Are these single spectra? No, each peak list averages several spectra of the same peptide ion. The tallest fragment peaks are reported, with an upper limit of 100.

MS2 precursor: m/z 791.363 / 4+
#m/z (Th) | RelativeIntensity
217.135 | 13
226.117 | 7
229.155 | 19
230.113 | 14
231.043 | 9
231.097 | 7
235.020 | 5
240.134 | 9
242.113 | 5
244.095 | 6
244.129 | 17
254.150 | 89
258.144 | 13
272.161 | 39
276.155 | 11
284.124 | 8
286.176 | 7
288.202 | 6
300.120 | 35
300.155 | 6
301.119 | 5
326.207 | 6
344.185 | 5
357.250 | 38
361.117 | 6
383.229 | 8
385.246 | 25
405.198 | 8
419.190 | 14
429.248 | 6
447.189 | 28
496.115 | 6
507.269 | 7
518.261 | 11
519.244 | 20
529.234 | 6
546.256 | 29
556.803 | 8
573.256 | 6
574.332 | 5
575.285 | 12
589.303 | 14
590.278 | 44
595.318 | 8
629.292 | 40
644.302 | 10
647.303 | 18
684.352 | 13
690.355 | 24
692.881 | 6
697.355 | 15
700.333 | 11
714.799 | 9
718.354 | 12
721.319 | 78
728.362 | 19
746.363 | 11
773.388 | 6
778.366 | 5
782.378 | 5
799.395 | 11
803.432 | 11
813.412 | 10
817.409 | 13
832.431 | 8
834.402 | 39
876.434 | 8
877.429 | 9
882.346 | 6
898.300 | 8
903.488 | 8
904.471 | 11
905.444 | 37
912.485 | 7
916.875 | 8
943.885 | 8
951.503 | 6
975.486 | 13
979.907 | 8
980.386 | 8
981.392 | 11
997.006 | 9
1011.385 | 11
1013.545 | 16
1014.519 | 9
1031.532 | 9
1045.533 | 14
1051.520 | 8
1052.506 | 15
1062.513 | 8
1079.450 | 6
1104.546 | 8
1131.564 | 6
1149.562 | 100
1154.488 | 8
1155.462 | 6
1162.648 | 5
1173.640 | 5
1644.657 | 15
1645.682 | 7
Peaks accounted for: 276.16 -> y2 +EK, 405.20 -> y3 +E, 519.24 -> y4 +N, 590.28 -> y5 +A, 721.32 -> y6 +M, 834.40 -> y7 +I, 905.44 -> y8 +A, 1052.51 -> y9 +F, 1149.56 -> y10 +P, 575.29 -> y10++, 1644.66 -> y12 +SC[Glutathione], 981.39 -> y15++ +STE, 272.16 -> b3 +VTA, 385.25 -> b4 +I, 684.35 -> b7 +PSD, 1031.53 -> b10 +FVT, 258.14 -> y2-H2O, 573.26 -> y5-NH3, 1131.56 -> y10-H2O, 254.15 -> b3-H2O, 813.41 -> b8-H2O, 912.49 -> b9-H2O, 1013.55 -> b10-H2O, 357.25 -> a4, 231.10 -> int TE, 244.10 -> int NE, 286.18 -> int TAI, 300.12 -> int PSD, 383.23 -> int TAIP, 429.25 -> int PFAI, 447.19 -> int PSDF, 496.12 -> int SC[Glutathione], 546.26 -> int PSDFV, 647.30 -> int PSDFVT, 301.12 -> int PSD iso1, 1645.68 -> y12 iso1
Peptide candidates: {"VTAIPSDFVTVASTESC[Glutathione]PFAIMANEEK": "99%"}
Chemical formula: C135H212N32O49S3
Intensity explained: 57%
Bond coverage: 15 of 26
Order taken from the database: V1-A3, P5-D7, F8-T10, V11-A12, S13-E15, S16-C17, E26-K27

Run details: Species sampled: Escherichia coli. Fragmentation technique: HCD.